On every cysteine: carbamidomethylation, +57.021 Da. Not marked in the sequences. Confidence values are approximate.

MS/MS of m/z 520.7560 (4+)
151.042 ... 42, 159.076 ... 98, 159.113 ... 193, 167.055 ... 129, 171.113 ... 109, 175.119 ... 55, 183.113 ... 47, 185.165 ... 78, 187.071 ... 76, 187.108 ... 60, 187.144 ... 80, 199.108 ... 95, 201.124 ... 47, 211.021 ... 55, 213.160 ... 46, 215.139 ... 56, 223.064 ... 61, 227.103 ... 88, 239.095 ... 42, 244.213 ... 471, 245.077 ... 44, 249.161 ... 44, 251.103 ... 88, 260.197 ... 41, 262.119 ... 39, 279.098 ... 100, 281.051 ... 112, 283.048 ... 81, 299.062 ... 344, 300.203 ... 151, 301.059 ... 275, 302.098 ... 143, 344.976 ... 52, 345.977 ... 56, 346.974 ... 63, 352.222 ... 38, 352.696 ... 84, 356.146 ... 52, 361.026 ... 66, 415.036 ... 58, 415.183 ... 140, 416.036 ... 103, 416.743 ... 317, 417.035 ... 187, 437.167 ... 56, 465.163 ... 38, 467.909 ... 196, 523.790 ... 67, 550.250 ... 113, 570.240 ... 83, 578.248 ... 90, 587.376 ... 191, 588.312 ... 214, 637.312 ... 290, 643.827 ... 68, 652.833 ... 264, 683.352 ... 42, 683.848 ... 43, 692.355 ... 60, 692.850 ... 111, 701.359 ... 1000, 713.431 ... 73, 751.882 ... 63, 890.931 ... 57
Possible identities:
  LGEDYTPEEVDERRPFK | 99%
Chemical formula: C91H138N24O32
Theoretical neutral mass: 2078.9909 Da
Cleavages seen: 10 of 16
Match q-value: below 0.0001
Protein match: 60S ribosomal protein L5, putative (EHI_006860, C4LU56)
Protein positions: 128-144
Observed mass: 2078.995 Da
Order not shown by the fragments: L1-G2, V10-D11, R13-K17
Annotation: y11++ (701.359), y6++ (416.743), y10++ (652.833), y9++ (588.312), y11+++ (467.909), int(GED) (302.098), b4+ (415.183), a5+ (550.250), y11-NH3++ (692.850), b2+ (171.113), int(DY) (279.098), int(GE-CO) (159.076), int(TP) (199.108), b5+ (578.248), int(PE) (227.103), int(DY-CO) (251.103), int(PEEVD) (570.240), int(GE) (187.071), y10-H2O++ (643.827), y8++ (523.790), y12++ (751.882), y11-H2O++ (692.355), y14++ (890.931), int(PEE) (356.146), int(ED) (245.077), y5++ (352.222), int(GEDY) (465.163)

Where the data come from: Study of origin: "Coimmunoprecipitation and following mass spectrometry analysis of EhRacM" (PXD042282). Organism: Entamoeba histolytica HM-1:IMSS. The study asks which proteins bind the Rho small GTPase EhRacM, a negative regulator of macropinocytosis in Entamoeba histolytica. HA-tagged EhRacM and an empty HA vector (mock) were expressed in trophozoites, crosslinked, and immunoprecipitated with anti-HA. Three independent co-IP pairs were analysed by shotgun proteomics. The digestion used trypsin. Data acquired on Orbitrap Fusion Lumos.